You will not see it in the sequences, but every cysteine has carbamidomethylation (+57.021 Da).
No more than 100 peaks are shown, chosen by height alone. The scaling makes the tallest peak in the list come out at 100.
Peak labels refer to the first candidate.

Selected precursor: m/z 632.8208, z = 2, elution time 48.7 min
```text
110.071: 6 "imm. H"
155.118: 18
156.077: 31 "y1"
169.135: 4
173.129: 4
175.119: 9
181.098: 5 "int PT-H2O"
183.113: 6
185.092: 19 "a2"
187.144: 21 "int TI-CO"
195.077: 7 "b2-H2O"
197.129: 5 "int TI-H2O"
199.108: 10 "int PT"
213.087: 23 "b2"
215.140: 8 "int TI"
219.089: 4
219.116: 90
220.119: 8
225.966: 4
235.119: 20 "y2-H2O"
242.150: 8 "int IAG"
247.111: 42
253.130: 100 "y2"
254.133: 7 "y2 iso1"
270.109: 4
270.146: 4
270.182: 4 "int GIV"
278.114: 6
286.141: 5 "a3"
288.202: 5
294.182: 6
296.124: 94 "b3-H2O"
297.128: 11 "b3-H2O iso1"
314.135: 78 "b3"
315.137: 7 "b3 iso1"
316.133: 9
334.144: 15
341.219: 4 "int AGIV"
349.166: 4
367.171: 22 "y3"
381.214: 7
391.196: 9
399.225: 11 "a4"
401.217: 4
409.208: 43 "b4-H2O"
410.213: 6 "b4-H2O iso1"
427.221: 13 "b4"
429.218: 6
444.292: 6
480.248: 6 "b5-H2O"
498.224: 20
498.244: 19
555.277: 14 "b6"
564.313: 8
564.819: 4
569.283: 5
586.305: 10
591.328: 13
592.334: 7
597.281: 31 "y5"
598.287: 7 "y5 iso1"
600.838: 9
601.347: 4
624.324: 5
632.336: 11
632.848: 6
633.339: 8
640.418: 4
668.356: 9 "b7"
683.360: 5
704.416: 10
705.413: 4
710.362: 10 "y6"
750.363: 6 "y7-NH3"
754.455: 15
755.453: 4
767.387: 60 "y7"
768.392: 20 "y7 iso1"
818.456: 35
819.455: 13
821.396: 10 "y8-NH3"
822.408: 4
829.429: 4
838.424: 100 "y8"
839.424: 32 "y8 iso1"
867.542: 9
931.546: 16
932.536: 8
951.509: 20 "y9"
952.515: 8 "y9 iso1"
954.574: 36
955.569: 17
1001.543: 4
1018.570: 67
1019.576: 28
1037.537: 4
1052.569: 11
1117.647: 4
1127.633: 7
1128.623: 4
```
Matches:
#1 DPTIAGIVMNPH, 99%
Formula: C55H89N15O17S
Theoretical neutral mass: 1263.6282 Da
Mass error: -0.9 ppm
Neutral mass: 1263.627 Da
Specificity: one end was not made by the enzyme
Order not shown by the fragments: D1-P2, V8-M9

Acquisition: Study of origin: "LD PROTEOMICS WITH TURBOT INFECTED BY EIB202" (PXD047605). This sample is of Scophthalmus maximus origin. Experimental condition: material: liver lipid droplets; time: 48 hours post-injection; treatment: PBS injection (control). Proteins were digested with trypsin. The fragmentation method was HCD, and the measurements were made on Q Exactive HF.